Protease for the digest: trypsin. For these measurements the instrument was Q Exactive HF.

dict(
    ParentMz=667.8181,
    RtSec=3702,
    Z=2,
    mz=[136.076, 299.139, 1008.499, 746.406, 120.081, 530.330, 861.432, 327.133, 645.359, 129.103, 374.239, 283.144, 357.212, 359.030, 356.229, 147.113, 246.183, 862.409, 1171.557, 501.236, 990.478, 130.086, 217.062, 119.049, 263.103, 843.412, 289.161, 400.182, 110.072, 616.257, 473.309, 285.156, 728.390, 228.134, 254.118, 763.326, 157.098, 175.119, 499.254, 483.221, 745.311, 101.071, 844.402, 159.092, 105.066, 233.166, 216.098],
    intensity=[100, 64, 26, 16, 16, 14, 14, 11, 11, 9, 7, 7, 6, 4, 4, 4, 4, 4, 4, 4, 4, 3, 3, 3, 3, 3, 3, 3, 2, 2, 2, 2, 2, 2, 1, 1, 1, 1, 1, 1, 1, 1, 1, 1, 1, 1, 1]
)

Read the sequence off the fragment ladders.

For the precursor at m/z 667.8181 in charge state 2+, the neutral mass is 1333.622 Da.

The y-ion series, read from the C-terminus, with a start of 19.018 (water plus a proton):
y1 147.113: +128.095 = K
y2 246.183: +99.070 = V
y3 374.239: +128.056 = Q
y4 473.309: +99.070 = V
y5 530.330: +57.021 = G
y6 645.359: +115.029 = maybe D
y7 746.406: +101.047 = T
y8 861.432: +115.026 = D
y9 1008.499: +147.067 = F
y10 1171.557: +163.058 = Y
End of the y ladder to MH+: 163.07 = Y

From these steps alone: YYFDT[115.029]GVQVK.

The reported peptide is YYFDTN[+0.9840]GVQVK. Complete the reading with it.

- N[+0.9840]: calculated 115.027, observed 115.029
Total: 1333.619 Da calculated, 1333.622 Da from the precursor.

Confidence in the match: 99%
Assigned peaks: 147.113 = y1, 246.183 = y2, 374.239 = y3, 473.309 = y4, 530.330 = y5, 645.359 = y6, 746.406 = y7, 861.432 = y8, 1008.499 = y9, 1171.557 = y10, 327.133 = b2, 129.103 = y1-18, 130.086 = y1-17, 356.229 = y3-18, 357.212 = y3-17, 728.390 = y7-18, 843.412 = y8-18, 844.402 = y8-17, 990.478 = y9-18, 299.139 = a2, 157.098 = int(GV), 228.134 = int(VQ), 263.103 = int(FD), 285.156 = int(GVQ), 400.182 = int(N[+0.9840]GVQ), 101.071 = imm. Q, 120.081 = imm. F, 136.076 = imm. Y